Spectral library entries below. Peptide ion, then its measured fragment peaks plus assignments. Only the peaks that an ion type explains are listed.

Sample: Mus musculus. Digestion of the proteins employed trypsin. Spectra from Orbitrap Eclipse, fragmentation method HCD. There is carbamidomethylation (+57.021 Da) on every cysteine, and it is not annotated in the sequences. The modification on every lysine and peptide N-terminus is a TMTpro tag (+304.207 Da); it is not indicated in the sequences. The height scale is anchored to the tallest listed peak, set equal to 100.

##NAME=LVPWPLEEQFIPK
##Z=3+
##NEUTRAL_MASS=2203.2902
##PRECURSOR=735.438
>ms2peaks
> 548.373 : 100 "y_2"
> 517.367 : 90 "b_2"
> 800.500 : 81 "b_4"
> 418.299 : 39 "b_1"
> 772.505 : 24 "a_4"
> 340.187 : 22 "int. PLE"
> 451.320 : 20 "y_1"
> 183.149 : 14 "int. PL-28"
> 211.144 : 13 "int. PL"
> 469.229 : 11 "int. PLEE"
> 597.288 : 10 "int. PLEEQ"
> 305.215 : 10 "tag ion"
> 120.081 : 9 "Imm-F"
> 661.458 : 9 "y_3"
> 284.140 : 8 "int. PW"
> 390.304 : 8 "a_1"
> 489.372 : 8 "a_2"
> 241.082 : 7 "int. EE-18"
> 274.690 : 6 "y_2(2+)"
> 258.108 : 5 "int. EQ"
> 1010.637 : 5 "b_6"
> 240.098 : 5 "int. EQ-18"
> 614.421 : 5 "b_3"
> 259.092 : 4 "int. EE"
> 1268.719 : 4 "b_8"
> 1139.677 : 3 "b_7"
Conf.: high

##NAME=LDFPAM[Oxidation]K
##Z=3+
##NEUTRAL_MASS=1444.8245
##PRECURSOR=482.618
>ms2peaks
> 533.326 : 100 "b_2"
> 680.394 : 77 "b_3"
> 451.320 : 38 "y_1"
> 534.358 : 31 "y_2-64"
> 605.395 : 22 "y_3-64"
> 652.399 : 22 "a_3"
> 120.081 : 21 "Imm-F"
> 598.356 : 19 "y_2"
> 305.215 : 17 "tag ion"
> 418.299 : 17 "b_1"
> 669.393 : 15 "y_3"
> 505.331 : 10 "a_2"
> 267.682 : 9 "y_2-64(2+)"
> 141.102 : 7 "int. PA-28"
> 383.727 : 7 "y_4(2+)"
> 390.304 : 6 "a_1"
> 848.484 : 5 "b_5"
> 169.097 : 5 "int. PA"
> 351.727 : 5 "y_4-64(2+)"
> 702.447 : 4 "y_4-64"
> 303.201 : 3 "y_3-64(2+)"
> 299.682 : 3 "y_2(2+)"
> 777.446 : 3 "b_4"
> 335.200 : 2 "y_3(2+)"
> 820.489 : 2 "a_5"
Conf.: fairly high

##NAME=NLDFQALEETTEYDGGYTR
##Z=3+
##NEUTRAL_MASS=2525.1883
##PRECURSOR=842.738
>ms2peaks
> 647.369 : 100 "b_3"
> 553.273 : 45 "y_5"
> 120.081 : 33 "Imm-F"
> 993.533 : 32 "b_6"
> 794.438 : 31 "b_4"
> 922.496 : 29 "b_5"
> 831.364 : 26 "y_7"
> 1162.502 : 18 "y_10"
> 1061.454 : 18 "y_9"
> 960.407 : 17 "y_8"
> 419.258 : 16 "b_1"
> 532.342 : 16 "b_2"
> 668.301 : 13 "y_6"
> 1291.545 : 13 "y_11"
> 276.135 : 12 "int. FQ"
> 1420.589 : 12 "y_12"
> 175.119 : 7 "y_1"
> 1106.617 : 7 "b_7"
> 243.134 : 6 "int. LE"
> 136.076 : 6 "Imm-Y"
> 766.443 : 5 "a_4"
> 231.098 : 5 "int. ET"
> 1273.534 : 5 "y_11-18"
> 1403.580 : 5 "y_12-18 13C"
> 1402.577 : 4 "y_12-18"
> 894.502 : 4 "a_5"
> 1534.676 : 4 "y_13 13C"
> 259.093 : 4 "int. EE"
> 259.140 : 4 "y_2-17"
> 1533.673 : 4 "y_13"
> 276.167 : 4 "y_2"
Conf.: high

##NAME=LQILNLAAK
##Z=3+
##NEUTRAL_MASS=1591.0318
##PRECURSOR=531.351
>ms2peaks
> 418.299 : 100 "b_1"
> 659.441 : 61 "b_3"
> 546.357 : 58 "b_2"
> 522.357 : 57 "y_2"
> 593.394 : 39 "y_3"
> 451.320 : 35 "y_1"
> 887.571 : 22 "b_5 13C"
> 390.304 : 21 "a_1"
> 886.568 : 21 "b_5"
> 305.214 : 16 "tag ion"
> 772.526 : 15 "b_4"
> 228.134 : 10 "int. LN"
> 820.524 : 6 "y_5"
> 706.479 : 5 "y_4"
> 631.446 : 4 "a_3"
> 200.139 : 4 "int. LN-28"
> 642.415 : 3 "b_3-17"
> 858.570 : 3 "a_5"
> 744.528 : 3 "a_4"
Conf.: high